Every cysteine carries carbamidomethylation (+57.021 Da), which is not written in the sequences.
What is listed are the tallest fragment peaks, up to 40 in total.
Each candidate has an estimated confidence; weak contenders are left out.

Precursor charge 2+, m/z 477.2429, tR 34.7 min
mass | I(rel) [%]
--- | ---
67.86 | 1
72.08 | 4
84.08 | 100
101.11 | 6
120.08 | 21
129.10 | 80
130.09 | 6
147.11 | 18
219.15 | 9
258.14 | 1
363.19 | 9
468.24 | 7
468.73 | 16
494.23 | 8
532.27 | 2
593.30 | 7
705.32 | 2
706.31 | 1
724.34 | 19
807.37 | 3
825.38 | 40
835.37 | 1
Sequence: KTMVMSEK (0.99)
PTMs: none; Formula: C39H72N10O13S2; Calculated monoisotopic mass: 952.4722 Da; Backbone bonds with an ion: 6 of 7; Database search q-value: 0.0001; Protein's organism: Pseudomonas putida; Neutral mass: 952.471 Da; Order taken from the database: S6-E7
Explained peaks:
y1 147.11
y3 363.19
y4 494.23
y5 593.30
y6 724.34
y7 825.38
b7 807.37
y1-H2O 129.10
y1-NH3 130.09
y2-H2O 258.14
a1 101.11
parent-H2O^2 468.24
parent-NH3^2 468.73
immonium V 72.08
immonium K-NH3 84.08

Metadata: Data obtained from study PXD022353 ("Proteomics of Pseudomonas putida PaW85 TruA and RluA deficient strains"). The material is from Pseudomonas putida KT2440. Protein digestion was performed with trypsin. Measured on LTQ Orbitrap XL.